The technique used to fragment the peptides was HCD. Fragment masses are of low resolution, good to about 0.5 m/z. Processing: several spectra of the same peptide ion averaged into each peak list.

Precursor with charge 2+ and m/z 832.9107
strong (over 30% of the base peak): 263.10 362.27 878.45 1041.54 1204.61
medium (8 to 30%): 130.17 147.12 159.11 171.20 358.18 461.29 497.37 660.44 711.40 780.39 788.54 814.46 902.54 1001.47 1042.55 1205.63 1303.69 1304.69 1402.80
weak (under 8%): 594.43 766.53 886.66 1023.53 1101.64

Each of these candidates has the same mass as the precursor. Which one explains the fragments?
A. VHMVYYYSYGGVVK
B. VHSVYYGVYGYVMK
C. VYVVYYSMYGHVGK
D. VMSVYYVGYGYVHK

Candidate C: VYVVYYSMYGHVGK.

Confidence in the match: near certain, 99%
Peaks accounted for: b2 = 263.10, y8 = 878.45, y10 = 1204.61, b3 = 362.27, y9 = 1041.54, y5 = 497.37, y10 isotope = 1205.63, y6 = 660.44, y1 = 147.12, y11 = 1303.69, y9 isotope = 1042.55, b4 = 461.29, y11 isotope = 1304.69, y1-NH3 = 130.17, y12 = 1402.80, y9-H2O = 1023.53